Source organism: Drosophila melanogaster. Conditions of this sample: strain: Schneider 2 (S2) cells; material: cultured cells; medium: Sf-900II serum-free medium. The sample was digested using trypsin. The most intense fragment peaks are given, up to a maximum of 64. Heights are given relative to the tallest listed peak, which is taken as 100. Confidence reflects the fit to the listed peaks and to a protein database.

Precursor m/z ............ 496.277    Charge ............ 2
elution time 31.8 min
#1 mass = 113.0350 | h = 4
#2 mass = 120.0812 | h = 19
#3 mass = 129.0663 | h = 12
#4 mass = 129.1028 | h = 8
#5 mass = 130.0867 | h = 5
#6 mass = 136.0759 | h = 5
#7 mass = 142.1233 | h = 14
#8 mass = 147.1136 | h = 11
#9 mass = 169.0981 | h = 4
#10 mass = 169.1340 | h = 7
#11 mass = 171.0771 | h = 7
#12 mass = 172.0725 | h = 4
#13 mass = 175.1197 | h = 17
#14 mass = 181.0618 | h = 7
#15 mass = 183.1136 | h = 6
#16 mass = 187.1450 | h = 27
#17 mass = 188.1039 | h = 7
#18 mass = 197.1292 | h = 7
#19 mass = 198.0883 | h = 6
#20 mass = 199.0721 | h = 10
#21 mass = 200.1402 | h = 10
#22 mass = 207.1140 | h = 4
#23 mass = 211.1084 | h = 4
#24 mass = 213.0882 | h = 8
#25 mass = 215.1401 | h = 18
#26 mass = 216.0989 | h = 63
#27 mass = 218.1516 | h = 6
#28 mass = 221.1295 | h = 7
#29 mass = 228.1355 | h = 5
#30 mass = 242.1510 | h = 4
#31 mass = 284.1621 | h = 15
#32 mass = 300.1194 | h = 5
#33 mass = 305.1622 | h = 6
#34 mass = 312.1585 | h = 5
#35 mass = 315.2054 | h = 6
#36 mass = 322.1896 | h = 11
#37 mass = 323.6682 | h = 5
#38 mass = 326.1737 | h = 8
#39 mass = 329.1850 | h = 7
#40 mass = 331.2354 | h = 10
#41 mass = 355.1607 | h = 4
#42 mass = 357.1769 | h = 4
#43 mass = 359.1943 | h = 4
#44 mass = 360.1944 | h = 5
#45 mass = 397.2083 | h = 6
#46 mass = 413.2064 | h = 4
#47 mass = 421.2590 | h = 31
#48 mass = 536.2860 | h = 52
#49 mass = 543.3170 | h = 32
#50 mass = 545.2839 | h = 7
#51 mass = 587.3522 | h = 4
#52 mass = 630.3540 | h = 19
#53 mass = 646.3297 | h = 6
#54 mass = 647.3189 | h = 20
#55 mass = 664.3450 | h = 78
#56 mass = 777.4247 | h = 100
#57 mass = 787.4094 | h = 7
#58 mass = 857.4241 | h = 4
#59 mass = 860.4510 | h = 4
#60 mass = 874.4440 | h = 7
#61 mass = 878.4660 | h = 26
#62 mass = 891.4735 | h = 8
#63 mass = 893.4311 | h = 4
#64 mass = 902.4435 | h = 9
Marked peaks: 147.1136 -> y1 +K, 218.1516 -> y2 +A, 331.2354 -> y3 +L, 543.3170 -> y5 +PD, 630.3540 -> y6 +S, 777.4247 -> y7 +F, 878.4660 -> y8 +T, 215.1401 -> b2 +IT, 129.1028 -> y1-H2O, 130.0867 -> y1-NH3, 200.1402 -> y2-H2O, 860.4510 -> y8-H2O, 197.1292 -> b2-H2O, 187.1450 -> a2, 300.1194 -> int. SPD, 326.1737 -> int. PDL, 397.2083 -> int. PDLA, 413.2064 -> int. SPDL, 120.0812 -> Imm-F
Candidate: ITFSPDLAK
Chance of being right: 0.99
Alternative assignments: none in contention
Chemical formula: C46H74N10O14; Monoisotopic mass: 990.5386 Da; Intensity explained: 39%; Bonds covered: 7 of 8; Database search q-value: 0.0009; Neutral mass: 990.539 Da; Order not shown by the fragments: P5-D6